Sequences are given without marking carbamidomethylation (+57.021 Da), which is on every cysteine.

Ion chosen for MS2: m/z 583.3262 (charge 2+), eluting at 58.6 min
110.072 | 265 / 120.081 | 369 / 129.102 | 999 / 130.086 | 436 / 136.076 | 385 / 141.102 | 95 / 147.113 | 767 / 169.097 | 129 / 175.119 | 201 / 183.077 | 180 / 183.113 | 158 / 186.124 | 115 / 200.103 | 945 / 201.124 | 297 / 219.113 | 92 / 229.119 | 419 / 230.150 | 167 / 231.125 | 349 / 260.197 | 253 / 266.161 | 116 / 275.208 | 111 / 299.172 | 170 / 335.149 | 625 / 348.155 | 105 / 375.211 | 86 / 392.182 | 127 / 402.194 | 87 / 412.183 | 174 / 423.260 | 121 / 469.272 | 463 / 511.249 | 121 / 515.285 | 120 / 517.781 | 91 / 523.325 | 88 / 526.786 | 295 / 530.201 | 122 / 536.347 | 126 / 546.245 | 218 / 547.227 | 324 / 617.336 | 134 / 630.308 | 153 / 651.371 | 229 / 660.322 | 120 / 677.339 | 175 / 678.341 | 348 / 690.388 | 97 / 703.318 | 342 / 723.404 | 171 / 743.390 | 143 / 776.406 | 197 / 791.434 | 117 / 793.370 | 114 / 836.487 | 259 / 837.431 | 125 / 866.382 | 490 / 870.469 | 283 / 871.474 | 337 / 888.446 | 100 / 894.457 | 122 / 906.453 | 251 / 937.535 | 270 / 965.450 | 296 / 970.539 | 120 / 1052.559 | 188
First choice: LDTGKDLYIK (0.99)
Chemical formula: C53H88N12O17; Monoisotopic mass: 1164.6390 Da; Share of listed intensity explained: 42%; Backbone bonds with an ion: 8 of 9; Measured neutral mass: 1164.638 Da; Order not fixed by the main ion series: G4-K5
Interpreted peaks:
129.102 → y1-H2O
130.086 → y1-NH3
136.076 → imm(Y)
147.113 → y1
201.124 → a2
229.119 → b2
260.197 → y2
392.182 → int(DLY)
423.260 → y3
469.272 → y8++
515.285 → b5
517.781 → y9-H2O++
526.786 → y9++
536.347 → y4
630.308 → b6
651.371 → y5
743.390 → b7
836.487 → y7
888.446 → b8-H2O
906.453 → b8
937.535 → y8
1052.559 → y9
Likely also present: KHPAENVVFAEFTKK (3+), giving b2 266.161, y2 275.208, y4 523.325, b6 677.339, y6 723.404, b7 776.406, y7 870.469

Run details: The sample analysed here came from Dreissena rostriformis bugensis. Recorded for this sample: material: digestive gland. Protein digestion was performed with trypsin. The peptides were measured on Q Exactive HF-X.